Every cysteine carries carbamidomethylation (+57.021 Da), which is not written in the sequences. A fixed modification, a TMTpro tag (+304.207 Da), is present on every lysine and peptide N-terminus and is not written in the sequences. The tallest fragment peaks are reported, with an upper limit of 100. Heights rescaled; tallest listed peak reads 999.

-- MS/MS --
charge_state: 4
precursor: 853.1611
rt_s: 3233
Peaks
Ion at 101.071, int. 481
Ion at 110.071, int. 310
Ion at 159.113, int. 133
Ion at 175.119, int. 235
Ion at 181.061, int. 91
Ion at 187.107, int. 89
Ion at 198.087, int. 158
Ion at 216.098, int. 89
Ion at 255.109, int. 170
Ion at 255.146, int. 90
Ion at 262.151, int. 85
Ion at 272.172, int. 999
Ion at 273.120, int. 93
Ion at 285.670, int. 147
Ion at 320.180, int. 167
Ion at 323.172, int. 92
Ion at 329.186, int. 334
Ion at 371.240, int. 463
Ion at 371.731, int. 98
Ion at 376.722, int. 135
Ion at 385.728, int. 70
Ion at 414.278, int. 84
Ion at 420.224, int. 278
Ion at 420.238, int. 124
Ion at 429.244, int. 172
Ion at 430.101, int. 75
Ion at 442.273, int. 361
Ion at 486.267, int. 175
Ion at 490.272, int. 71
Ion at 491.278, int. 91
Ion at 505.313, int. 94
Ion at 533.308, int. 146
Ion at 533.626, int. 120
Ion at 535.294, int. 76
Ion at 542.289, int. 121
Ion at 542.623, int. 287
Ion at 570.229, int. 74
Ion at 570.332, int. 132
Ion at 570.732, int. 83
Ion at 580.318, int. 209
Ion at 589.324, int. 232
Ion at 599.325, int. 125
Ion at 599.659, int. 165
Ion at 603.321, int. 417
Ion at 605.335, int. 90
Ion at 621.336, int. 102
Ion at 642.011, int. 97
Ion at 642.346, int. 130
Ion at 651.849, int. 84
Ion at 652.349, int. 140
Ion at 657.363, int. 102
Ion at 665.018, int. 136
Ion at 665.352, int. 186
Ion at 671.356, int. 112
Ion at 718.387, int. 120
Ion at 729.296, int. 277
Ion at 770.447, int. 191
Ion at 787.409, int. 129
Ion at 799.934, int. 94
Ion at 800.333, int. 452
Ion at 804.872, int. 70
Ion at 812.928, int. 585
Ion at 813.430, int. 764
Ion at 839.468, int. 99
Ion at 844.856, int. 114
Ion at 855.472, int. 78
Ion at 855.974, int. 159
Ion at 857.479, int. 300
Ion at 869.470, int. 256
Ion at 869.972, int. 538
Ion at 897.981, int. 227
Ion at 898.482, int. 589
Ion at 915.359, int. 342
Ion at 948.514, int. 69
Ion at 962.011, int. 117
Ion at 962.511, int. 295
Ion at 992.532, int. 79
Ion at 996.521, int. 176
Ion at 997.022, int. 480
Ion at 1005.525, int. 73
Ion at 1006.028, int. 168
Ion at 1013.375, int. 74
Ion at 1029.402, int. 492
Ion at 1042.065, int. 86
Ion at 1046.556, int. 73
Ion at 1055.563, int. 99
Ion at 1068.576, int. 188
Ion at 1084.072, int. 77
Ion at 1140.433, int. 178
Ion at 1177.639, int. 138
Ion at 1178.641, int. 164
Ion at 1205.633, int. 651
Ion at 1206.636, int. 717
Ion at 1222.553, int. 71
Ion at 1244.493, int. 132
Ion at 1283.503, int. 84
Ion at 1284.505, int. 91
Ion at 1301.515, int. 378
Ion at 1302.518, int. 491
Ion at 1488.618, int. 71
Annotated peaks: {"175.119": "y1 +R", "272.172": "y2 +P", "371.240": "y3 +V", "486.267": "y4 +D", "729.296": "y5 +Y[+79.9663]", "800.333": "y6 +A", "915.359": "y7 +D", "1029.402": "y8 +N", "1244.493": "y10 +SQ", "1301.515": "y11 +G", "442.273": "b1 +H", "570.332": "b2 +Q", "285.670": "b2(2+)", "657.363": "b3 +S", "329.186": "b3(2+)", "770.447": "b4 +L", "385.728": "b4(2+)", "857.479": "b5 +S", "429.244": "b5(2+)", "1068.576": "b7 +PN", "1205.633": "b8 +H", "603.321": "b8(2+)", "651.849": "b9(2+) +P", "812.928": "b12(2+) +PPQ", "542.289": "b12(3+)", "869.470": "b13(2+) +L", "897.981": "b14(2+) +G", "962.011": "b15(2+) +Q", "1005.525": "b16(2+) +S", "255.146": "y2-17", "1140.433": "y9-17", "570.229": "y9-18(2+)", "1283.503": "y11-18", "320.180": "b3-18(2+)", "376.722": "b4-18(2+)", "839.468": "b5-18", "420.238": "b5-18(2+)", "996.521": "b16-18(2+)", "997.022": "b16-17(2+)", "1046.556": "b17-17(2+)", "414.278": "a1", "1177.639": "a8", "159.113": "int SV-28", "187.107": "int SV", "198.087": "int QS-18", "216.098": "int QS", "255.109": "int GQS-18", "273.120": "int GQS", "323.172": "int PPQ", "420.224": "int PPPQ", "430.101": "int DAY[+79.9663]", "533.308": "int PPPQL", "621.336": "int PPQLGQ", "101.071": "imm Q", "110.071": "imm H", "570.732": "y9-18(2+) iso1", "813.430": "b12(2+) iso1", "1006.028": "b16(2+) iso1", "1178.641": "a8 iso1", "1206.636": "b8 iso1", "1284.505": "y11-18 iso1", "1302.518": "y11 iso1"}
Putative peptide: HQSLSPNHPPPQLGQSVGSQNDAY[+79.9663]DVPR
Posterior probability: 0.99
Next best: none close
PTMs: phosphorylation on Y24 | Chemical formula: C137[13C]7H223N42[15N]2O50P | Theoretical neutral mass: 3408.6173 Da | Precursor mass error: -0.6 ppm | Bonds covered: 23 of 27 | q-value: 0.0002 | Protein match: Enhancer of filamentation 1 (NEDD9, Q14511) | Protein positions: 294-321 | Organism: Homo sapiens | Observed mass: 3408.615 Da

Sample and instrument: The sample was taken from Homo sapiens. Sample details: material: pancreatic cancer cells. Enzyme: trypsin. The peptide ions were fragmented by HCD; the mass spectrometer was Orbitrap Exploris 480.